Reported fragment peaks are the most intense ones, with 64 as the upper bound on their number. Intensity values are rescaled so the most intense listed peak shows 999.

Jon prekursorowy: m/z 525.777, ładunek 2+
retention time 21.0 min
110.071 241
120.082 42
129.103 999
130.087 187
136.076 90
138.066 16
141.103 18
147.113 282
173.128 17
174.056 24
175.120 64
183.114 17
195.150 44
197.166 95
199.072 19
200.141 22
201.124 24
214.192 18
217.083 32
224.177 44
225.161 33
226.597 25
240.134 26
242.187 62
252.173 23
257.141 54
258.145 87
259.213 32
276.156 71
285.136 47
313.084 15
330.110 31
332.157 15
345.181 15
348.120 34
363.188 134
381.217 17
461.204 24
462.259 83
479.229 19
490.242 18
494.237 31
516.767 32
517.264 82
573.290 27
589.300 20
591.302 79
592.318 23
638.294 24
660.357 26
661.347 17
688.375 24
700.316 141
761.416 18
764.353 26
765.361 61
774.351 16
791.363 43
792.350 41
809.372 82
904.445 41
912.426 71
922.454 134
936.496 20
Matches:
1) KLW(diox)EVSEK 0.90
Bond coverage: 7 of 7
Precursor neutral mass: 1049.539 Da
Assigned peaks:
147.113 y1
276.156 y2
363.188 y3
462.259 y4
591.302 y5
809.372 y6
922.454 y7
242.187 b2
589.300 b4
688.375 b5
904.445 b7
129.103 y1-H2O
130.087 y1-NH3
258.145 y2-H2O
345.181 y3-H2O
573.290 y5-H2O
791.363 y6-H2O
792.350 y6-NH3
224.177 b2-H2O
225.161 b2-NH3
214.192 a2
517.264 parent-NH3++
461.204 int LW(diox)E

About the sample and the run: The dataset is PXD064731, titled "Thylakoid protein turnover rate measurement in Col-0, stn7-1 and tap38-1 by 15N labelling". The sample was taken from Arabidopsis thaliana. The protein sample was treated with trypsin for digestion. The instrument in this experiment was Orbitrap Exploris 240; ions were fragmented by HCD.